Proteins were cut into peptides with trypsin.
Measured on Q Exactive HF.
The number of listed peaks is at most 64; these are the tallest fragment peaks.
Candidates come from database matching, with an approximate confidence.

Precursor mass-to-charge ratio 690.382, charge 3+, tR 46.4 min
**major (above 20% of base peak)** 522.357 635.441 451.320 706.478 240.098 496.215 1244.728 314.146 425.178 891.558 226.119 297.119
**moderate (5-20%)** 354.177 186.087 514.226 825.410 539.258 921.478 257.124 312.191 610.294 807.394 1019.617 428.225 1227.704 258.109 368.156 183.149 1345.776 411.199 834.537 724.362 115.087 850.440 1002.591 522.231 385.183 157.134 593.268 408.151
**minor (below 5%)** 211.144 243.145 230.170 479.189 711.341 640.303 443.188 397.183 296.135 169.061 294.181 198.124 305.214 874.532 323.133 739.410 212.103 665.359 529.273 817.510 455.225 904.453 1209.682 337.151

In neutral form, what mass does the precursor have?
By the relation M = (m/z − 1.00728) × 3, M is 2068.124 Da.

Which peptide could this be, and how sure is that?
EQGQAPITPQQGQALAK(tmtpro)
Probability correct: 99%

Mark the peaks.
183.149: int. PI-28, 186.087: int. QG, 198.124: int. PQ-28, 211.144: int. PI, 226.119: int. PQ, 240.098: b2-18, 257.124: int. QQ, 258.109: b2, 294.181: int. PIT-18, 297.119: b3-18, 305.214: cleaved tag, 312.191: int. PIT, 314.146: int. QGQ, 354.177: int. PQQ, 385.183: int. QGQA, 411.199: int. PQQG, 425.178: b4-18, 443.188: b4, 451.320: y1, 455.225: int. TPQQ, 496.215: b5-18, 514.226: b5, 522.357: y2, 539.258: int. PQQGQ, 593.268: b6-18, 610.294: int. PQQGQA, 635.441: y3, 665.359: int. PITPQQ, 706.478: y4, 724.362: b7, 807.394: b8-18, 817.510: y5-17, 825.410: b8, 834.537: y5, 874.532: y6-17, 891.558: y6, 904.453: b9-18, 1002.591: y7-17, 1019.617: y7, 1227.704: y9-17, 1244.728: y9, 1345.776: y10

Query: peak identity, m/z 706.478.
The signal at m/z 706.478 is annotated y4: the last 4 residues (ALAK), charge 1+.